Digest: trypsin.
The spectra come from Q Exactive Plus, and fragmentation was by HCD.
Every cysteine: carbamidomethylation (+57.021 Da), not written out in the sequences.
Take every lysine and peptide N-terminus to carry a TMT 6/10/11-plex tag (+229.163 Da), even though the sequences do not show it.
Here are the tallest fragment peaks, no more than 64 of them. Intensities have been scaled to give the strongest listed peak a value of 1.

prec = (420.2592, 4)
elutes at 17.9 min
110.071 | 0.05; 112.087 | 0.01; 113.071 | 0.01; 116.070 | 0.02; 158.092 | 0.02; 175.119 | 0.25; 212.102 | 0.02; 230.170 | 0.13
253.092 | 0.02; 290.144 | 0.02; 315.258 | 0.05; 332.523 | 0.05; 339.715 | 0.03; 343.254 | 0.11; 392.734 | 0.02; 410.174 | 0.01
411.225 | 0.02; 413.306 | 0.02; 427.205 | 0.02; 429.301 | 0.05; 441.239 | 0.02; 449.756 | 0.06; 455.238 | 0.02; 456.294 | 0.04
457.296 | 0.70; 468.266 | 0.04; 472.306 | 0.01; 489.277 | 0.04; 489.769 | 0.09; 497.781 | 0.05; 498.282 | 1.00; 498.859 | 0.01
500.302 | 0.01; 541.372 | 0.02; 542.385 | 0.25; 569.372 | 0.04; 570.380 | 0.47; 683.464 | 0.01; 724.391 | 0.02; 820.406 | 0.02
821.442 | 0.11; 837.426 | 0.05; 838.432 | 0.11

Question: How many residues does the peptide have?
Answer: Peptide length = 10 residues.

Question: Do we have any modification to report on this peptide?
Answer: No reportable modification.

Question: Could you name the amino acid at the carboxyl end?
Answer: Arginine [R].

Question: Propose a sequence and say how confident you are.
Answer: INLIPNKHDR (very strong)

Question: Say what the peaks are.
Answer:
y1	175.119
y2	290.144
y3	427.205
y4++	392.734
y5++	449.756
y6++	498.282
y6+++	332.523
b1	343.254
b2	457.296
b3	570.380
b4	683.464
y1-NH3	158.092
y3-NH3	410.174
y5-NH3++	441.239
y6-H2O++	489.277
y6-NH3++	489.769
a1	315.258
a2	429.301
a3	542.385
PN internal	212.102
HD internal	253.092
NK internal	472.306
NKHD internal	724.391
PNKHD internal	821.442
imm. H	110.071
imm. R-NH3	112.087
cleaved tag	230.170

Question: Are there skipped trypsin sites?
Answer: Missed cleavages: 1; C-terminal to K7.

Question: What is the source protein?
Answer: Heat shock protein HSP 90-alpha (HSP90AA1, P11501), residues 77 to 86; number of other genes with the same peptide: 4.

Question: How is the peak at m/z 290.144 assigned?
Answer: It is y2 at m/z 290.144: the last 2 residues (DR), charge 1+.